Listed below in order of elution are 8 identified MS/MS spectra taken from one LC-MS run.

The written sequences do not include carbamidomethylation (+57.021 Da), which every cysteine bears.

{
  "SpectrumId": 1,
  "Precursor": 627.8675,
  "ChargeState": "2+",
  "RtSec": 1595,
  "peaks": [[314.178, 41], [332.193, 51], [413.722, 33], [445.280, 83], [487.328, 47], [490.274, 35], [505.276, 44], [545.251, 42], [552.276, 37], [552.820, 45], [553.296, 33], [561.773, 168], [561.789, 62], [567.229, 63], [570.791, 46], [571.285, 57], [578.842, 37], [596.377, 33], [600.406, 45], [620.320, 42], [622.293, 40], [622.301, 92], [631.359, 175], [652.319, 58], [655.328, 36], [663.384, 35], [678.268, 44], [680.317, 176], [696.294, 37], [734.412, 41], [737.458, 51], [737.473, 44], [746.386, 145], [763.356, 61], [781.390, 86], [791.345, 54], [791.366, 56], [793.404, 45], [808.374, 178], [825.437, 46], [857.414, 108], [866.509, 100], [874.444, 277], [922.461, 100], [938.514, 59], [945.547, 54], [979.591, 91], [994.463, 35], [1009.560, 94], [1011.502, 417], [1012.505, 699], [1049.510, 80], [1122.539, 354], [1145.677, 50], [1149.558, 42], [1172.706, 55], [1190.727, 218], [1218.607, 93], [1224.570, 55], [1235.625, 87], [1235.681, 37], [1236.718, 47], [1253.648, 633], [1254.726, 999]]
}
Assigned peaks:
y5: 487.328
y6 +I: 600.406
y7 +H: 737.473
y8 +E: 866.509
y9 +L: 979.591
b5: 655.328
b7 +IG: 825.437
b8 +I: 938.514
b9 +A: 1009.560
b9²⁺: 505.276
precursor: 1254.726
Possible sequences:
* M[Oxidation]KLEHIGIAVK	probable
Chemical formula: C56H99N15O15S | Theoretical neutral mass: 1253.7166 Da | Precursor error: +3.1 ppm | Measured neutral mass: 1253.720 Da | Order not shown by the fragments: M1-K2, V10-K11

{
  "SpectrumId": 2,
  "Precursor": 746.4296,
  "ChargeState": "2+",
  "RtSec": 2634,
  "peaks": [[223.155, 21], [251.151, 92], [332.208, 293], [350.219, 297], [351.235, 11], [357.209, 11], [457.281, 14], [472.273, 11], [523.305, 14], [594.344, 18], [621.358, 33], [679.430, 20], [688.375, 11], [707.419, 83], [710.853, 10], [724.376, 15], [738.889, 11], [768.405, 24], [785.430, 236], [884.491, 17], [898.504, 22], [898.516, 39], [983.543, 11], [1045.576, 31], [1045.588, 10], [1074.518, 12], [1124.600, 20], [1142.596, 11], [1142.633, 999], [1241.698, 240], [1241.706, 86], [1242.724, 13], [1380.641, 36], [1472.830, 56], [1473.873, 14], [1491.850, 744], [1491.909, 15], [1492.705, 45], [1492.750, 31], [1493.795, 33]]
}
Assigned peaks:
y6: 688.375
y7 +P: 785.430
y8 +L: 898.516
y9 +F: 1045.576
y10 +P: 1142.633
y11 +V: 1241.698
y11²⁺: 621.358
b2 +HL: 251.151
b3 +V: 350.219
b5 +PF: 594.344
b6 +L: 707.419
y7-NH3: 768.405
y10-H2O: 1124.600
b3-H2O: 332.208
a2: 223.155
a6: 679.430
precursor: 1491.850
internal LVPF: 457.281
Possible sequences:
* HLVPFLPTNANIR	confident
Chemical formula: C69H110N20O17 | Theoretical neutral mass: 1490.8358 Da | Precursor error: +5.9 ppm | Measured neutral mass: 1490.845 Da | Order not shown by the fragments: H1-L2, T8-R13

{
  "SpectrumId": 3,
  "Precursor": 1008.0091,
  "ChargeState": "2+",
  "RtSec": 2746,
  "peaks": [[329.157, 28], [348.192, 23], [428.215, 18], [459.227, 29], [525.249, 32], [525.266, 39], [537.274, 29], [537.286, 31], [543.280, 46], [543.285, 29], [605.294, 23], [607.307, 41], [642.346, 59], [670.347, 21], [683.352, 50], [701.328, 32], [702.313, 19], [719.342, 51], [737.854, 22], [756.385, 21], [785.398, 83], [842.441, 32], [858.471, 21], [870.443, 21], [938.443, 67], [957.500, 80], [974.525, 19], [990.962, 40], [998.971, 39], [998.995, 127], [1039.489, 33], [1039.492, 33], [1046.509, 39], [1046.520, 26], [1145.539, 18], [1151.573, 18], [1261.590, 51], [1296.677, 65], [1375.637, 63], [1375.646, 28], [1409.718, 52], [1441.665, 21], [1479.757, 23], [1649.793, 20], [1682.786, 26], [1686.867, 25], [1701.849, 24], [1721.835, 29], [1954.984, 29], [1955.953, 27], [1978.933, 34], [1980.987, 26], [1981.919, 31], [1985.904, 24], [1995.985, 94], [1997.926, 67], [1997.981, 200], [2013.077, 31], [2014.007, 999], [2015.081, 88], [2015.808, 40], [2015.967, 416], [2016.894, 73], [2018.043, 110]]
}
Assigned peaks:
y6: 670.347
y9 +SSI: 957.500
y12 +PEI: 1296.677
b5: 605.294
b6 +N: 719.342
b10: 1145.539
b4-H2O: 459.227
b6-H2O: 701.328
b6-NH3: 702.313
precursor-H2O²⁺: 998.995
Possible sequences:
* DLTFQNPEISSITIDGHK	probable
Chemical formula: C88H139N23O31 | Theoretical neutral mass: 2014.0007 Da | Precursor error: +1.4 ppm | Measured neutral mass: 2014.004 Da | Order not shown by the fragments: D1-Q5, P7-I9, S11-I12, T13-K18
Probable second peptide in the scan: TVDNLVNSQNFTFYAQR, 2+, precursor 1009.00. Ions: y4 537.274, b5 543.280, b6 642.346, b7 756.385, y6 785.398, y8 1046.509, y10 1261.590, y11 1375.637

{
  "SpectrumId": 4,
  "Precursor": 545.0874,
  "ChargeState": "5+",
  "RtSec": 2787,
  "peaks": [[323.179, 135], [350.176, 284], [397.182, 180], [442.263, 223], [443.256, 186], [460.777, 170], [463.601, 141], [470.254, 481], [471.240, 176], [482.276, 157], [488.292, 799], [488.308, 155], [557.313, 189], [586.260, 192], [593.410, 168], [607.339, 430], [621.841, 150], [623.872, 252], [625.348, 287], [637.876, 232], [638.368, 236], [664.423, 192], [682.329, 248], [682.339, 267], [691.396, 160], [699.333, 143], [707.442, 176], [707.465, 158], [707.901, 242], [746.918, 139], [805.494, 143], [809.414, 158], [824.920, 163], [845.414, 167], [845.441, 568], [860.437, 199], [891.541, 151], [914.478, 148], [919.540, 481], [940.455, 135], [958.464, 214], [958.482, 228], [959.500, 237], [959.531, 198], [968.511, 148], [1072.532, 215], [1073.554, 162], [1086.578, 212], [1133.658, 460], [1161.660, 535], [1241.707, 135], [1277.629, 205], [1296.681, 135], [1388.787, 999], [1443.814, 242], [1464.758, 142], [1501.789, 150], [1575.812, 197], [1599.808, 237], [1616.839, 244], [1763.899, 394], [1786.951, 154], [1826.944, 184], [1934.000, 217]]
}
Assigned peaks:
y4: 488.292
y5 +H: 625.348
y7 +GY: 845.441
y9 +DL: 1073.554
b4: 470.254
b6 +PD: 682.329
b10: 1161.660
b11²⁺ +L: 637.876
b12 +N: 1388.787
b12³⁺: 463.601
b15 +MED: 1763.899
b17 +LG: 1934.000
a10: 1133.658
internal LGYH: 471.240
internal PDLR: 482.276
Possible sequences:
* FKGHPDLRPILNMEDLGYHPMLK	confident
Chemical formula: C124H193N33O32S2 | Theoretical neutral mass: 2720.3931 Da | Precursor error: +2.8 ppm | Measured neutral mass: 2720.401 Da | Order not shown by the fragments: F1-H4, P5-D6, L7-I10, M13-E14, P20-K23

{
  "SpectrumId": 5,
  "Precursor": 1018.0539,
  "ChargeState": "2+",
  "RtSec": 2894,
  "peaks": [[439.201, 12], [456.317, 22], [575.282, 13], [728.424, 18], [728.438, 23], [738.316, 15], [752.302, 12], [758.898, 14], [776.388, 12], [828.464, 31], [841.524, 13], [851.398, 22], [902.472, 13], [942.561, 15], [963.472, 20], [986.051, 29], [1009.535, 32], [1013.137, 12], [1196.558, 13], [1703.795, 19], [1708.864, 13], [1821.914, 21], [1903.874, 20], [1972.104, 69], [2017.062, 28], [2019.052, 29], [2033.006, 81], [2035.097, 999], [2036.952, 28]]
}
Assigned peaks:
y4: 456.317
y7 +GNT: 728.424
y8 +I: 841.524
y9 +T: 942.561
b3 +M[Oxidation]KY: 439.201
b6 +ANN: 738.316
b7 +I: 851.398
precursor-CH4SO²⁺: 986.051
precursor-NH3²⁺: 1009.535
precursor: 2035.097
Possible sequences:
* M[Oxidation]KYANNILETIGNTPLVK	probable
Chemical formula: C90H151N23O28S | Theoretical neutral mass: 2034.0820 Da | Precursor error: +5.5 ppm | Measured neutral mass: 2034.093 Da | Order not shown by the fragments: M1-Y3, A4-N6, L8-E9, G12-T14, P15-K18

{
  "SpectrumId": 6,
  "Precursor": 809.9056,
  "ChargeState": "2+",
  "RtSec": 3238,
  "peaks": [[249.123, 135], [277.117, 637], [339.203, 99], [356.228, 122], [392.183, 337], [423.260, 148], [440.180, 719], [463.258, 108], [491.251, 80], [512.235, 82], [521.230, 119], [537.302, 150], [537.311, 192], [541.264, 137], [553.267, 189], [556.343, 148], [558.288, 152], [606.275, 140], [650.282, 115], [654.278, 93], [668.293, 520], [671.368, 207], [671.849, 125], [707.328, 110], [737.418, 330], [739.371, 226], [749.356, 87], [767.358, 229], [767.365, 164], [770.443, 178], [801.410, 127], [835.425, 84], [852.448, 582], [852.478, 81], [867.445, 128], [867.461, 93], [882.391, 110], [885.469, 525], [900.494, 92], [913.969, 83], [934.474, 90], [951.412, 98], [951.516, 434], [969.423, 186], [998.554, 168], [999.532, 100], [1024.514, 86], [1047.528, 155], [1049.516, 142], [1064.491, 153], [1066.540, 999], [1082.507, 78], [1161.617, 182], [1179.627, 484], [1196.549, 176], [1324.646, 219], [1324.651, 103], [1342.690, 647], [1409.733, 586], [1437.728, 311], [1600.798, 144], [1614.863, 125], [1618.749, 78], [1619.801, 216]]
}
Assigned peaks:
y3 +KLY: 423.260
y4 +N: 537.302
y6 +SI: 737.418
y7 +D: 852.448
y8 +V: 951.516
y9 +D: 1066.540
y10 +L: 1179.627
y11 +Y: 1342.690
y11²⁺: 671.849
b2 +FE: 277.117
b3 +Y: 440.180
b4 +L: 553.267
b5 +D: 668.293
b6 +V: 767.358
b7 +D: 882.391
b8 +S: 969.423
b9 +I: 1082.507
b10 +N: 1196.549
b11 +K: 1324.646
b12 +L: 1437.728
y7-NH3: 835.425
y9-NH3: 1049.516
y10-H2O: 1161.617
b5-H2O: 650.282
b6-H2O: 749.356
b8-H2O: 951.412
b9-H2O: 1064.491
a2: 249.123
a6: 739.371
a12: 1409.733
internal INK: 356.228
internal YLD: 392.183
internal YLDV: 491.251
Possible sequences:
* FEYLDVDSINKLY	confident
Chemical formula: C76H111N15O24 | Theoretical neutral mass: 1617.7926 Da | Precursor error: +2.5 ppm | Measured neutral mass: 1617.797 Da | Order not shown by the fragments: F1-E2

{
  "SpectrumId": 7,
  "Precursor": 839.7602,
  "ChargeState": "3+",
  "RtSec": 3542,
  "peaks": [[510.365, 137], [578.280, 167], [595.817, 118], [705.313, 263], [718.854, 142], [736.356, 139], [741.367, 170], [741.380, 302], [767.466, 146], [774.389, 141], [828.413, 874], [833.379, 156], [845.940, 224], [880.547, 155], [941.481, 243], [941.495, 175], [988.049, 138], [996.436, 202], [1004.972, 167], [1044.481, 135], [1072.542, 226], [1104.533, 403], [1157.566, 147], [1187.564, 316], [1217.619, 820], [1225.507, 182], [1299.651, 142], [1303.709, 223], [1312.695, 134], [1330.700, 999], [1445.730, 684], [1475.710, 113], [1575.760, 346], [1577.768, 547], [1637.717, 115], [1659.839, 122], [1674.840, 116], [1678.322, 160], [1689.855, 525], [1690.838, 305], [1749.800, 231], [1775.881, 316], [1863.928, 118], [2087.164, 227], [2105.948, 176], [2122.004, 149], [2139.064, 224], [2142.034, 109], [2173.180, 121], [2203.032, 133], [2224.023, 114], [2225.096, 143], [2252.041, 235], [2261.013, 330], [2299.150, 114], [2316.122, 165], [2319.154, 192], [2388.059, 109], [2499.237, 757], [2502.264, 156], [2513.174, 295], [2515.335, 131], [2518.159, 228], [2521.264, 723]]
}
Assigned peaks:
y7: 741.380
y8 +S: 828.413
y9 +L: 941.495
y10 +M: 1072.542
y11 +D: 1187.564
y21: 2319.154
b9: 941.481
b10 +Y: 1104.533
b11 +I: 1217.619
b12 +L: 1330.700
b13 +D: 1445.730
b15 +ML: 1689.855
b17 +SS: 1863.928
b21²⁺: 1157.566
b12-H2O: 1312.695
Possible sequences:
* TPGNKEKDAYILDMLSSYLSSGK	confident
Chemical formula: C110H177N27O38S | Theoretical neutral mass: 2516.2469 Da | Precursor error: +4.7 ppm | Measured neutral mass: 2516.259 Da | Order not shown by the fragments: T1-P2, G3-A9, Y18-S21, G22-K23

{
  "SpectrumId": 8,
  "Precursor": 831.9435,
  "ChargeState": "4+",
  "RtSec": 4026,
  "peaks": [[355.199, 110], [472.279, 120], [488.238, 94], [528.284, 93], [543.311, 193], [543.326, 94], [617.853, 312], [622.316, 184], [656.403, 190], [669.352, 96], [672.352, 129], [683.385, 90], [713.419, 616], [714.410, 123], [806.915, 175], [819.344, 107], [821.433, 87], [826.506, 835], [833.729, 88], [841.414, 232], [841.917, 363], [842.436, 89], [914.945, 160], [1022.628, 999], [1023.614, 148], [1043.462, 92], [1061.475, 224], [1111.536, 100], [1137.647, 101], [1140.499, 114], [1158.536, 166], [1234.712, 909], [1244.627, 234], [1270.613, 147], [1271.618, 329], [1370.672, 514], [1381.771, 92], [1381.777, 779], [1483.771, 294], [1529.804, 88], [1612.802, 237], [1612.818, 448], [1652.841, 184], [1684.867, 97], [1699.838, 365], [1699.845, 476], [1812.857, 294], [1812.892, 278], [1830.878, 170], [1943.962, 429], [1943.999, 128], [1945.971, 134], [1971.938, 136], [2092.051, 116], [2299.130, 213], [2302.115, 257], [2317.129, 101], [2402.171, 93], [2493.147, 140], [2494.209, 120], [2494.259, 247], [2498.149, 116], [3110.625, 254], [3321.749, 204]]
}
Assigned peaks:
y4: 472.279
y5 +A: 543.311
y6 +I: 656.403
y7 +G: 713.419
y8 +I: 826.506
y10 +PV: 1022.628
y11 +D: 1137.647
y12 +P: 1234.712
y12²⁺: 617.853
y13 +F: 1381.771
b5: 488.238
b8 +SDE: 819.344
b10 +KN: 1061.475
b11 +P: 1158.536
b12 +I: 1271.618
b13 +V: 1370.672
b14 +L: 1483.771
b15 +E: 1612.802
b15²⁺: 806.915
b16 +S: 1699.838
b17 +M: 1830.878
b18 +I: 1943.962
y3-H2O: 355.199
b10-H2O: 1043.462
b11-H2O: 1140.499
b16-H2O²⁺: 841.414
b16-NH3²⁺: 841.917
b17-H2O: 1812.857
Possible sequences:
* TGDTLSDEKNPIVLESMIFPDPVIGIAVEPK	confident
Chemical formula: C149H242N34O49S | Theoretical neutral mass: 3323.7211 Da | Precursor error: +7.2 ppm | Measured neutral mass: 3323.745 Da | Order not shown by the fragments: T1-L5, S6-E8, K9-N10, P22-V23, V28-K31

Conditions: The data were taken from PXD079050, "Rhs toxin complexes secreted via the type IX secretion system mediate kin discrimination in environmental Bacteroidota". The analysed material came from Chryseobacterium nematophagum. Overnight culture supernatants were filtered and proteins precipitated with TCA, then digested with trypsin by FASP. Peptides were run by nanoLC on a C18 Aurora column coupled to a timsTOF HT in DDA-PASEF mode. Sample details: material: culture supernatant (secreted proteins); time: overnight culture; extract: TCA precipitation. Digest: trypsin. What were the spectra measured on? timsTOF HT.